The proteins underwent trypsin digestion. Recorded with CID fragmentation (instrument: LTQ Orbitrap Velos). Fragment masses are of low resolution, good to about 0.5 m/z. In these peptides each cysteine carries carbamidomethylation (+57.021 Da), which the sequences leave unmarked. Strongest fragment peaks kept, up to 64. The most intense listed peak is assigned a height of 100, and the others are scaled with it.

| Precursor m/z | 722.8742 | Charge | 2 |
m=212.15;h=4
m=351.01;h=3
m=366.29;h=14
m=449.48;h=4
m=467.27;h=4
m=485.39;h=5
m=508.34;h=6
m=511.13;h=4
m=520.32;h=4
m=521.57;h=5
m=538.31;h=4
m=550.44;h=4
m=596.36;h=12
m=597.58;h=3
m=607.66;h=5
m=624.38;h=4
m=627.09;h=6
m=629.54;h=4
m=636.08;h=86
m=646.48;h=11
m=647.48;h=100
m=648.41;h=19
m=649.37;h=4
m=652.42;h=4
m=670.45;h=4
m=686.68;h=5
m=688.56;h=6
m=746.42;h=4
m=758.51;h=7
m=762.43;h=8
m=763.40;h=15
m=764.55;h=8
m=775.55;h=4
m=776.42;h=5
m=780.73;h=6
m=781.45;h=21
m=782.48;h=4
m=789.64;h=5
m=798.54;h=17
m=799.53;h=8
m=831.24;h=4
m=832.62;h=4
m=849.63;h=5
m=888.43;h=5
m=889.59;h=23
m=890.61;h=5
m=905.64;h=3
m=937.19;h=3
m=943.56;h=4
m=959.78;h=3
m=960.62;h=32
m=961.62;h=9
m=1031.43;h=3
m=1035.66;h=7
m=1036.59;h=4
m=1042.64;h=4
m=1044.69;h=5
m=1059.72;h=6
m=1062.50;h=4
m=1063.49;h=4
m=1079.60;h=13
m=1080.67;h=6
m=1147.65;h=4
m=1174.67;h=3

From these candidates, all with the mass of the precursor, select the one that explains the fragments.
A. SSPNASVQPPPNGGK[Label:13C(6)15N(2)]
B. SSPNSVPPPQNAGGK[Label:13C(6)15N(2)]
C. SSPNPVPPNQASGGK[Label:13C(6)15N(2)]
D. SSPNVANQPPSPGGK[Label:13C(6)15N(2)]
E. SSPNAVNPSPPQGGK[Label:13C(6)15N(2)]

Which one? D, SSPNVANQPPSPGGK[Label:13C(6)15N(2)]. Series b and y, matched ions: 4 for A, 4 for B, 5 for C, 13 for D and 6 for E.

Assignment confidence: 0.99
Peak assignments:
ion	m/z
y2	212.15
y4	366.29
b5-18	467.27
b5	485.39
b6-18	538.31
y6	550.44
y7-18	629.54
y13(2+)	636.08
y7	647.48
y7 iso1	648.41
b7-18	652.42
b7	670.45
y8-17	758.51
y8	775.55
b8-17	781.45
b8-17 iso1	782.48
b8	798.54
b8 iso1	799.53
y9	889.59
y9 iso1	890.61
y10-17	943.56
y10	960.62
y10 iso1	961.62
y11-17	1042.64
y11	1059.72
b11-17	1062.50
b11	1079.60
b11 iso1	1080.67